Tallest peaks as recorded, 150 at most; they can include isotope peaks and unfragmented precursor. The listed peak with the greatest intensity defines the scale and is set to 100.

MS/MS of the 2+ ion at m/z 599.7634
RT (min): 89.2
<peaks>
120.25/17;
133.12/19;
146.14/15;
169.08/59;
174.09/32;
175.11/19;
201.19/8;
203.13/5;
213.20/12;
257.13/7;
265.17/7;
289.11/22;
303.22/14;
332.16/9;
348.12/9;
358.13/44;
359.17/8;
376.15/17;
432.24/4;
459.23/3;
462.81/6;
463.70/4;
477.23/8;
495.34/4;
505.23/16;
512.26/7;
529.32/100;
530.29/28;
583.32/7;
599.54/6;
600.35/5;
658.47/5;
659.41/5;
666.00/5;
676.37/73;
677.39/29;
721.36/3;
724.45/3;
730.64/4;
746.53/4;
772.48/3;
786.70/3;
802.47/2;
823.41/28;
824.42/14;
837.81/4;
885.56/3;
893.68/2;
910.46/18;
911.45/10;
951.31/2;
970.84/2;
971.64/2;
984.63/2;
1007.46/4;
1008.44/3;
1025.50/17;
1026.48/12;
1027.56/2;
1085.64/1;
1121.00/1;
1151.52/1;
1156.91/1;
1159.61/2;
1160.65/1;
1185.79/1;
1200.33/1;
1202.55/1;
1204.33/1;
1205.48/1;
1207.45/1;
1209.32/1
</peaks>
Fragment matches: 120.25 (imm. F), 146.14 (a1), 174.09 (b1), 175.11 (y1), 265.17 (y5^2), 289.11 (b2), 303.22 (y3), 348.12 (a3), 358.13 (b3-18), 359.17 (b3-18 isotope), 376.15 (b3), 432.24 (y4), 495.34 (a4), 505.23 (b4-18), 512.26 (y5-17), 529.32 (y5), 530.29 (y5 isotope), 658.47 (y6-18), 659.41 (y6-17), 676.37 (y6), 677.39 (y6 isotope), 823.41 (y7), 824.42 (y7 isotope), 910.46 (y8), 911.45 (y8 isotope), 1025.50 (y9), 1026.48 (y9 isotope)
Assignment: [+42.0106]-MDSFFPEGAR
Match confidence: 99%
Also possible: n/a
Modified residues: acetylation on the N-terminus
Theoretical neutral mass: 1197.5125 Da
Precursor error: -0.2 ppm
Species: Mus musculus
Measured neutral mass: 1197.512 Da

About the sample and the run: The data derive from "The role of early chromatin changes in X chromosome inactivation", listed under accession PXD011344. The sample under study is from Mus musculus. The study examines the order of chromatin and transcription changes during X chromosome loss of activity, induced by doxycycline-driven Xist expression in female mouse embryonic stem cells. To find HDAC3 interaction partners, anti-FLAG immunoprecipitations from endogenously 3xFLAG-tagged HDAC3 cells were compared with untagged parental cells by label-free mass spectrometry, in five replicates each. Sample details: strain: TX1072 female embryonic stem cell line or derived clone; material: embryonic stem cell nuclear extract; extract: anti-FLAG immunoprecipitation, on-bead digest. Peptides were generated by digestion with trypsin. Which instrument and fragmentation? Orbitrap Fusion and HCD. Fragment m/z values are accurate only to about 0.5.